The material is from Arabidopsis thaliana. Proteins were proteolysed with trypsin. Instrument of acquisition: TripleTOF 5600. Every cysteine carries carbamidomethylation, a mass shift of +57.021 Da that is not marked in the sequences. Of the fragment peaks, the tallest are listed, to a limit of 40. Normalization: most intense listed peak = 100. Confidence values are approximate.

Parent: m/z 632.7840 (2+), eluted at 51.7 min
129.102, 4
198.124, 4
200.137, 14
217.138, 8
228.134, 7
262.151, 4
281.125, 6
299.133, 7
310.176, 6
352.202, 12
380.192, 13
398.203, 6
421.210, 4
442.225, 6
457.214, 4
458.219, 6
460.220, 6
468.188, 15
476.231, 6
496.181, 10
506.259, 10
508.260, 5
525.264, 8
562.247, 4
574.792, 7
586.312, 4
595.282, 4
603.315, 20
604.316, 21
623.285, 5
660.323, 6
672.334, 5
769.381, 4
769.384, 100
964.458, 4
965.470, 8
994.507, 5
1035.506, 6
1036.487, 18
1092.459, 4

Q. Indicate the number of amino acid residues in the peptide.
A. It has 11 residues.

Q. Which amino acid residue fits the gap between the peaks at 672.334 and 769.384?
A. Subtraction gives 97.050, which matches the residue mass of proline (P) (97.053).

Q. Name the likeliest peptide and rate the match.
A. ATS[Phospho]GVPFSQYK
Certainty: good
Alternative assignments: AT[Phospho]SGVPFSQYK (speculative)
Too few site-determining ions to place the modification firmly.

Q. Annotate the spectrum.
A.
y1-H2O+: 129.102
b4-H3PO4+: 299.133
y2+: 310.176
b5-H3PO4+: 398.203
y3-NH3+: 421.210
int PFSQ: 460.220
b5+: 496.181
y4+: 525.264
y5+: 672.334
y6+: 769.384
y9-H3PO4+: 994.507
y9+: 1092.459

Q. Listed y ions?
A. y2, y4, y5, y6 and y9.

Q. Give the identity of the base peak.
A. m/z 769.384 corresponds to y6+, i.e. the last 6 residues (PFSQYK), charge 1+.

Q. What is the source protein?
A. Protein VAC14 homolog (VAC14, Q9ZU97), residues 622 to 632 (shared; other genes: 3).

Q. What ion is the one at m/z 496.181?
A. The peak at m/z 496.181 is assigned to b5+, which represents the first 5 residues (ATSGV), charge 1+.